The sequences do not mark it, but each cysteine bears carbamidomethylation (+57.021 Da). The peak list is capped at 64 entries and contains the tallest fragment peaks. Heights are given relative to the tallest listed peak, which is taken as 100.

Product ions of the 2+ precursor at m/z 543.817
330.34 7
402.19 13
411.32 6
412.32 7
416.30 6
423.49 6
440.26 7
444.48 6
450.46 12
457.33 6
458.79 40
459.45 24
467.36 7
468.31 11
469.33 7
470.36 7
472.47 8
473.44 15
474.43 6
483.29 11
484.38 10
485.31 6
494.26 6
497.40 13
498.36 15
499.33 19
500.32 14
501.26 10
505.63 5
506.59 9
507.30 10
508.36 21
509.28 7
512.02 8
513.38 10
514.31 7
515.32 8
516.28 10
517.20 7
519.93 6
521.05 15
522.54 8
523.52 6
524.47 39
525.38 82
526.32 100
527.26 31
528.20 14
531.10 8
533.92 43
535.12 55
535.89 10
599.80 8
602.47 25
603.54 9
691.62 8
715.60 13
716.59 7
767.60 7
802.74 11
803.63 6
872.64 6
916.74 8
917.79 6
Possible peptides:
1) GLNSLEAVKR (firm)
Modified residues: none
Monoisotopic mass: 1085.6193 Da
Matched intensity: 25%
Backbone bonds with an ion: 5 of 9
Taxon: Homo sapiens
Measured neutral mass: 1085.619 Da
Peak labels: 473.44: y4, 602.47: y5, 715.60: y6, 802.74: y7, 916.74: y8, 458.79: y8 2+, 467.36: b5-H2O, 468.31: b5-NH3, 767.60: b8-NH3, 402.19: y3 or y7 2+, 535.12: p-H2O 2+, 474.43: y4 13C, 603.54: y5 13C, 716.59: y6 13C, 803.63: y7 13C, 917.79: y8 13C

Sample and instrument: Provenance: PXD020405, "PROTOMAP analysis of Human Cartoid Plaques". Source organism: Homo sapiens. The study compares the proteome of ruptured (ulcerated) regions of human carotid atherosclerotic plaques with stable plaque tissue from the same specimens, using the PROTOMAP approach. Protease used: trypsin. The method of fragmentation was CID. Expect fragment mass errors of up to 0.5 m/z.